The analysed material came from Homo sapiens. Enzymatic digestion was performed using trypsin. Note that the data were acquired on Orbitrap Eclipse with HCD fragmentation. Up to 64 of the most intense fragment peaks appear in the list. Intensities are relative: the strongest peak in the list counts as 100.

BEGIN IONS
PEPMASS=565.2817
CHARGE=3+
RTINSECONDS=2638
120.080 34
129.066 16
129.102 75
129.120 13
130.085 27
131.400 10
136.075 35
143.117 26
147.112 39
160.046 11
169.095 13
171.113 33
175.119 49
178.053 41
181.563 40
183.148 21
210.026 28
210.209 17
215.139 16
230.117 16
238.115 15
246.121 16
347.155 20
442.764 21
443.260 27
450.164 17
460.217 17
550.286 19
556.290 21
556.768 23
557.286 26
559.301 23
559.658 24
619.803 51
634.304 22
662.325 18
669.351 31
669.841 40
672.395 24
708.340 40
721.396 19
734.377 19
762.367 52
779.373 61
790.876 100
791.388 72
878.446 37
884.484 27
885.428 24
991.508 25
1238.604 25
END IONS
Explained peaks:
147.112	y1
708.340	y6
779.373	y7
878.446	y8
991.508	y9
1238.604	y11
619.803	y11++
762.367	y14++
790.876	y15++
171.113	b2
129.102	y1-H2O
130.085	y1-NH3
143.117	a2
230.117	int AGT
Best match: LGGEVSC[Carbamidomethyl]LVAGTKC[Carbamidomethyl]DK (confidence 99%)
Mods: carbamidomethylation on C7 and carbamidomethylation on C14; Calculated mass: 1692.8175 Da; Precursor error: +3.4 ppm; Intensity explained: 40%; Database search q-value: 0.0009; Protein: Electron transfer flavoprotein subunit alpha, mitochondrial (ETFA, P13804); Location: 47-62; Measured neutral mass: 1692.823 Da; Residues whose order the peaks leave open: G3-V5, S6-C7, G11-D15